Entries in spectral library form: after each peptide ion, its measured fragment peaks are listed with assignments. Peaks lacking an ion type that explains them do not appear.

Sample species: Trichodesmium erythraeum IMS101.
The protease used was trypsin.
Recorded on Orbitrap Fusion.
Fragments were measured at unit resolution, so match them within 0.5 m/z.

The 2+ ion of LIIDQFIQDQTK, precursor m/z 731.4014
m/z=129.10 rel=125 label=y1-H2O
m/z=199.10 rel=999 label=a2
m/z=227.09 rel=537 label=b2
m/z=248.11 rel=89 label=y2
m/z=376.11 rel=124 label=y3
m/z=491.19 rel=281 label=y4
m/z=504.10 rel=205 label=y8(2+)
m/z=601.24 rel=163 label=y5-H2O
m/z=602.20 rel=312 label=y5-NH3
m/z=619.22 rel=477 label=y5
m/z=879.38 rel=381 label=y7
m/z=880.33 rel=134 label=y7 iso1
m/z=990.41 rel=209 label=y8-NH3
m/z=991.40 rel=89 label=y8-NH3 iso1
m/z=1007.41 rel=203 label=y8
m/z=1122.45 rel=413 label=y9
m/z=1123.44 rel=179 label=y9 iso1
m/z=1235.48 rel=255 label=y10
m/z=1236.49 rel=120 label=y10 iso1
Estimated confidence: 99%

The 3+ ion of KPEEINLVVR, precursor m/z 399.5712
m/z=158.01 rel=143 label=y1-NH3
m/z=175.03 rel=999 label=y1
m/z=226.15 rel=261 label=b2
m/z=274.09 rel=401 label=y2
m/z=355.17 rel=148 label=b3
m/z=356.05 rel=239 label=b6(2+) or y3-NH3
m/z=373.16 rel=284 label=y3
m/z=466.08 rel=149 label=b4-H2O
m/z=597.16 rel=287 label=b5
Estimated confidence: 99%

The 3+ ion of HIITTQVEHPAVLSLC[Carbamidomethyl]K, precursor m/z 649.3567
m/z=147.04 rel=280 label=y1
m/z=223.07 rel=999 label=a2
m/z=251.05 rel=435 label=b2
m/z=307.07 rel=668 label=y2
m/z=346.12 rel=216 label=b3-H2O
m/z=420.12 rel=204 label=y3
m/z=444.18 rel=182 label=y8(2+)
m/z=530.24 rel=299 label=b9(2+)
m/z=568.23 rel=182 label=y10-H2O(2+)
m/z=614.35 rel=185 label=b11(2+)
m/z=620.22 rel=222 label=y5
m/z=677.25 rel=255 label=b6-NH3
m/z=719.32 rel=264 label=y6
m/z=775.33 rel=194 label=b7-H2O
m/z=793.29 rel=231 label=b7
m/z=848.91 rel=256 label=y15(2+)
m/z=887.42 rel=920 label=y8
m/z=888.50 rel=283 label=y8 iso1
m/z=1153.45 rel=248 label=y10
Estimated confidence: 99%

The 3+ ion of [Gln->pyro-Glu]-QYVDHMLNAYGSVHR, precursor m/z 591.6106
m/z=136.02 rel=430 label=Imm-Y
m/z=175.03 rel=213 label=y1
m/z=312.08 rel=117 label=y2
m/z=359.57 rel=62 label=y6(2+)
m/z=411.15 rel=94 label=y3
m/z=498.20 rel=130 label=y4
m/z=537.22 rel=82 label=y5-H2O
m/z=555.20 rel=999 label=y5
m/z=556.20 rel=210 label=y5 iso1
m/z=598.19 rel=155 label=a5
m/z=601.23 rel=124 label=b10-NH3(2+) or b10-H2O(2+)
m/z=626.18 rel=369 label=b5
m/z=627.19 rel=78 label=b5 iso1
m/z=718.26 rel=315 label=y6
m/z=719.26 rel=74 label=y6 iso1
m/z=729.26 rel=112 label=a6
m/z=757.19 rel=410 label=b6
m/z=758.20 rel=197 label=b6 iso1
m/z=771.30 rel=89 label=y7-H2O
m/z=789.30 rel=129 label=y7
m/z=790.29 rel=67 label=y7 iso1
m/z=870.26 rel=188 label=b7
m/z=871.30 rel=102 label=b7 iso1
m/z=984.31 rel=281 label=b8
m/z=985.34 rel=157 label=b8 iso1
m/z=1055.33 rel=217 label=b9
m/z=1056.39 rel=135 label=b9 iso1
Estimated confidence: 99%